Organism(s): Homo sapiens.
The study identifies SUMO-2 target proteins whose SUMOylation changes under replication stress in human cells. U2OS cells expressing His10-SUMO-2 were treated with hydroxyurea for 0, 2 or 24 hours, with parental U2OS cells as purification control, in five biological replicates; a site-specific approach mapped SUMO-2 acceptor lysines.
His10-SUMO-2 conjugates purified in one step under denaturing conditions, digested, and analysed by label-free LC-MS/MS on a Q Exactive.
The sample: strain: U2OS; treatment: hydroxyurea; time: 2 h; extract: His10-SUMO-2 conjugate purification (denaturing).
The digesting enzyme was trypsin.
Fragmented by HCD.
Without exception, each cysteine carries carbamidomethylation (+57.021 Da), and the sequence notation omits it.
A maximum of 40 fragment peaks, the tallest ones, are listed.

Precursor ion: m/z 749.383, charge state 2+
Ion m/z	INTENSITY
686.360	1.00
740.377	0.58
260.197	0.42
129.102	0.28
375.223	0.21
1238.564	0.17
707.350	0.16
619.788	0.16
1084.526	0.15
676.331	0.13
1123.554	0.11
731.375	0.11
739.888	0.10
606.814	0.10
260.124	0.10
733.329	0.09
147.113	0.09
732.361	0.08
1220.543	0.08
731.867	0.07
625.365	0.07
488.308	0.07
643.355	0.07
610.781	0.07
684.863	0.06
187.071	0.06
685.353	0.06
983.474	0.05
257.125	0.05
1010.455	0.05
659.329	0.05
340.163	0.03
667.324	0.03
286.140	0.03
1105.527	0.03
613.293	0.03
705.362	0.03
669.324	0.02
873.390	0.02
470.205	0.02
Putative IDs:
1. EGVKTENDHIN(+0.98)LK [high]
PTMs: deamidation on N11
Calculated mass: 1496.7471 Da
Explained intensity: 57%
Bonds covered: 10 of 12
Protein's organism: Homo sapiens
Order not fixed by the main ion series: E6-D8
What each peak is: 147.113 y1+ +K; 260.197 y2+ +L; 375.223 y3+ +N(+0.98); 488.308 y4+ +I; 625.365 y5+ +H; 983.474 y8+ +END; 1084.526 y9+ +T; 606.814 y10++ +K; 684.863 y12++ +GV; 187.071 b2+ +EG; 286.140 b3+ +V; 873.390 b8+; 1010.455 b9+ +H; 1238.564 b11+ +IN(+0.98); 619.788 b11++; 676.331 b12++ +L; 129.102 y1-H2O+; 1105.527 b10-H2O+; 1220.543 b11-H2O+; 610.781 b11-H2O++; 667.324 b12-H2O++; 740.377 parent-H2O++